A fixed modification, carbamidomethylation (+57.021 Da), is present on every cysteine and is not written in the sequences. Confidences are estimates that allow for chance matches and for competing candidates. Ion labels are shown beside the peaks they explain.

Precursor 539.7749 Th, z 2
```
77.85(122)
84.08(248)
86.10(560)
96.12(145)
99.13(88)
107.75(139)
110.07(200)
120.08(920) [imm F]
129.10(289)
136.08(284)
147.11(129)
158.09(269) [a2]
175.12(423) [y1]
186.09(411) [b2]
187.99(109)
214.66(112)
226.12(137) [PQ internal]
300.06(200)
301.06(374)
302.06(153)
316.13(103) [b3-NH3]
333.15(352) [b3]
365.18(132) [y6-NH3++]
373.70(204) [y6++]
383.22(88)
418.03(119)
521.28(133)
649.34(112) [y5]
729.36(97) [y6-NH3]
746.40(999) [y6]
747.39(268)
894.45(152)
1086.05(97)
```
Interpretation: NAFPQFAQR
Est. probability: 0.99
Runners-up: none
Modifications: none
Molecular formula: C49H71N15O13
Calculated mass: 1077.5356 Da
Bond coverage: 4 of 8
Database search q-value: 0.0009
Protein match: Ubiquitin carboxyl-terminal hydrolase (ASPBRDRAFT_45288, A0A1L9UE68)
Location: 200-208
Measured neutral mass: 1077.535 Da
Order not shown by the fragments: N1-A2, Q5-Q8

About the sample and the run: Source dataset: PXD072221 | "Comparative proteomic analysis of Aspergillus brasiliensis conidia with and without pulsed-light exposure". The sample derives from Aspergillus brasiliensis CBS 101740. Proteins were digested with trypsin. Mass spectrometer used: Q Exactive HF.